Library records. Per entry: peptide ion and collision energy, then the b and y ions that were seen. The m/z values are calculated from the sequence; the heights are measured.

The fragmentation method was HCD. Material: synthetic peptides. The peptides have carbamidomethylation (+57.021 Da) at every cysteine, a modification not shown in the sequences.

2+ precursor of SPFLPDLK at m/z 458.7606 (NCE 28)
147.113: 0.178 "y1"
185.092: 0.380 "b2"
260.197: 0.792 "y2"
332.160: 0.397 "b3"
366.718: 0.028 "y6^2"
375.224: 0.032 "y3"
415.245: 1.000 "y7^2"
445.245: 0.263 "b4"
472.277: 0.788 "y4"
585.361: 0.360 "y5"
657.324: 0.168 "b6"
732.429: 0.814 "y6"
829.482: 0.068 "y7"

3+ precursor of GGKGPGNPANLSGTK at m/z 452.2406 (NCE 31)
115.050: 0.024 "b2"
147.113: 0.573 "y1"
248.160: 0.051 "y2"
284.646: 0.089 "b7^2"
300.167: 0.079 "b4"
305.182: 0.119 "y3"
310.174: 0.099 "y6^2"
333.172: 0.166 "b8^2"
392.214: 0.456 "y4"
394.219: 0.695 "y8^2"
454.241: 0.246 "b6"
505.298: 0.215 "y5"
568.284: 0.990 "b7"
619.341: 1.000 "y6"
690.378: 0.308 "y7"
787.431: 0.256 "y8"

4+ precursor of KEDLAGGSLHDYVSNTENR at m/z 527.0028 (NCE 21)
175.119: 0.019 "y1"
258.145: 0.020 "b2"
260.130: 0.121 "y4^2"
279.150: 0.019 "b5^2"
289.162: 0.179 "y2"
317.151: 0.067 "y5^2"
360.667: 0.086 "y6^2"
418.204: 0.312 "y3"
462.561: 0.020 "b13^3"
486.256: 0.110 "b4"
491.572: 0.078 "b14^3"
519.252: 0.486 "y4"
557.293: 0.052 "b5"
562.273: 0.092 "b11^2"
563.269: 0.139 "b16^3"
614.314: 0.022 "b6"
633.295: 0.209 "y5"
643.804: 1.000 "b12^2"
644.297: 0.651 "b18^3"
671.336: 0.027 "b7"
693.338: 0.706 "b13^2"
720.327: 0.172 "y6"
736.854: 0.310 "b14^2"
758.368: 0.020 "b8"
774.856: 0.093 "y14^2"
793.876: 0.214 "b15^2"
844.400: 0.036 "b16^2"

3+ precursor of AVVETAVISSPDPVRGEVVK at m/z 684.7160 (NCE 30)
147.113: 0.281 "y1"
171.113: 0.832 "b2"
173.128: 0.054 "y3^2"
246.181: 0.148 "y2"
270.181: 0.373 "b3"
345.250: 0.070 "y3"
399.224: 0.095 "b4"
442.272: 0.189 "y8^2"
500.271: 0.168 "b5"
531.314: 0.057 "y5"
548.311: 0.210 "y10^2"
571.309: 0.185 "b6"
591.828: 0.348 "y11^2"
635.344: 0.740 "y12^2"
691.886: 1.000 "y13^2"
741.420: 0.885 "y14^2"
776.938: 0.640 "y15^2"
827.462: 0.871 "y16^2"
883.536: 0.408 "y8"
891.983: 0.671 "y17^2"
941.518: 0.594 "y18^2"
1095.616: 0.292 "y10"
1182.648: 0.154 "y11"
1269.680: 0.248 "y12"
1382.764: 0.088 "y13"

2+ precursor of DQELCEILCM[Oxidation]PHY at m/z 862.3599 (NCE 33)
182.081: 0.024 "y1"
244.093: 0.839 "b2"
319.140: 0.346 "y2"
373.135: 0.836 "b3"
416.193: 1.000 "y3"
486.219: 0.158 "b4"
563.228: 0.092 "y4"
646.250: 0.035 "b5"
723.259: 0.253 "y5"
775.293: 0.050 "b6"
836.343: 0.316 "y6"
888.377: 0.026 "b7"
949.427: 0.140 "y7"
1078.470: 0.097 "y8"
1238.500: 0.122 "y9"
1351.584: 0.034 "y10"
1480.627: 0.014 "y11"

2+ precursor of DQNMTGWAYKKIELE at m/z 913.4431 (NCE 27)
148.060: 0.574 "y1"
244.093: 0.810 "b2"
261.145: 0.271 "y2"
358.136: 0.656 "b3"
489.176: 0.237 "b4"
631.366: 0.299 "y5"
734.879: 0.205 "y12^2"
783.375: 0.763 "b13^2"
791.900: 0.556 "y13^2"
839.917: 1.000 "b14^2"
855.930: 0.755 "y14^2"
993.562: 0.244 "y8"
1236.662: 0.298 "y10"
1337.710: 0.259 "y11"

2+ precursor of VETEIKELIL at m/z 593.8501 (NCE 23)
132.102: 0.533 "y1"
229.118: 0.712 "b2"
245.186: 0.275 "y2"
330.166: 0.079 "b3"
459.209: 0.093 "b4"
471.761: 0.206 "b8^2"
479.795: 0.085 "y8^2"
528.303: 0.174 "b9^2"
544.316: 0.062 "y9^2"
572.293: 0.193 "b5"
615.408: 0.139 "y5"
700.388: 0.025 "b6"
728.492: 0.141 "y6"
829.430: 0.156 "b7"
857.534: 0.135 "y7"
942.514: 1.000 "b8"
958.582: 0.875 "y8"
1055.598: 0.587 "b9"
1087.625: 0.081 "y9"

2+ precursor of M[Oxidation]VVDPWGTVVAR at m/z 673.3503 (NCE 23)
175.119: 0.031 "y1"
246.156: 0.057 "y2"
247.111: 0.594 "b2"
345.224: 0.060 "y3"
346.180: 0.524 "b3"
443.251: 0.113 "y8^2"
444.293: 0.046 "y4"
461.206: 0.549 "b4"
500.764: 0.034 "y9^2"
545.341: 0.033 "y5"
550.298: 0.025 "y10^2"
558.259: 0.016 "b5"
602.362: 0.146 "y6"
744.339: 0.058 "b6"
788.441: 0.057 "y7"
801.360: 0.017 "b7"
885.494: 1.000 "y8"
902.408: 0.030 "b8"
1000.521: 0.824 "y9"
1099.589: 0.707 "y10"
1171.582: 0.014 "b11"
1198.658: 0.025 "y11"

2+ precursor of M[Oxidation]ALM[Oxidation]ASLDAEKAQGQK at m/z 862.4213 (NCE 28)
147.113: 0.131 "y1"
219.080: 0.700 "b2"
275.171: 0.059 "y2"
332.164: 1.000 "b3"
332.193: 0.221 "y3"
460.251: 0.296 "y4"
479.199: 0.504 "b4"
531.289: 0.507 "y5"
550.236: 0.309 "b5"
587.807: 0.070 "y11^2"
623.325: 0.086 "y12^2"
637.268: 0.139 "b6"
659.383: 0.367 "y6"
696.843: 0.546 "y13^2"
750.352: 0.081 "b7"
753.385: 0.792 "y14^2"
788.426: 0.215 "y7"
788.904: 0.201 "y15^2"
859.463: 0.677 "y8"
865.379: 0.143 "b8"
936.417: 0.039 "b9"
974.490: 0.763 "y9"
1065.459: 0.100 "b10"
1087.574: 0.539 "y10"
1174.606: 0.983 "y11"
1245.643: 0.966 "y12"
1264.591: 0.089 "b12"
1392.650: 0.753 "b13"
1392.679: 0.753 "y13"
1449.671: 0.032 "b14"
1505.763: 0.110 "y14"